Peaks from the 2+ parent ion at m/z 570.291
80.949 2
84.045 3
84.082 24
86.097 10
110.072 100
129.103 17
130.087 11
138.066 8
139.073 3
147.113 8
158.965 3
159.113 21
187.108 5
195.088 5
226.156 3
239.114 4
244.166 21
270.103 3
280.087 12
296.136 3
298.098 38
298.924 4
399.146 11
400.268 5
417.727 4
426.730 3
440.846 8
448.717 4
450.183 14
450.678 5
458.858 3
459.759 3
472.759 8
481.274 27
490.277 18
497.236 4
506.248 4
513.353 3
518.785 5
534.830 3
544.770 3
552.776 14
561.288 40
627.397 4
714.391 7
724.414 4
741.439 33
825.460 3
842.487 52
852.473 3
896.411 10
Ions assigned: 147.113 (y(1)+ +K); 244.166 (y(2)+ +P); 400.268 (y(3)+ +R); 513.353 (y(4)+ +L); 627.397 (y(5)+ +N); 741.439 (y(6)+ +N); 842.487 (y(7)+ +T); 490.277 (y(8)++ +H); 518.785 (y(9)++ +G); 298.098 (b(3)+ +CGH); 399.146 (b(4)+ +T); 896.411 (b(8)+); 448.717 (b(8)++); 497.236 (b(9)++ +P); 129.103 (y(1)-H2O+); 130.087 (y(1)-NH3+); 226.156 (y(2)-H2O+); 724.414 (y(6)-NH3+); 825.460 (y(7)-NH3+); 481.274 (y(8)-H2O++); 280.087 (b(3)-H2O+); 270.103 (a(3)+); 561.288 (parent-H2O++); 195.088 (int(GH)); 239.114 (int(HT)); 296.136 (int(GHT)); 84.082 (imm K-NH3); 86.097 (imm L/I); 110.072 (imm H)
Top candidate: CGHTNNLRPK (confidence 0.99)
Calculated monoisotopic mass: 1138.5666 Da | Intensity explained: 79% | Bonds covered: 9 of 9 | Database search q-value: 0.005 | Source protein: Ubiquitin-ribosomal protein eL40 fusion protein (UBA52, P62987) | Protein positions: 115-124 | Taxon: Homo sapiens | Precursor neutral mass: 1138.567 Da

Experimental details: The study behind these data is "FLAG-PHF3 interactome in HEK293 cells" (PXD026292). The material is from Homo sapiens. Experimental condition: strain: HEK293T; material: cells (anti-FLAG immunoprecipitate); treatment: empty vector control; time: 48 h after transfection; extract: glycine eluate, trypsin digest. Digestion of the proteins employed trypsin. Recorded with HCD fragmentation (instrument: Q Exactive).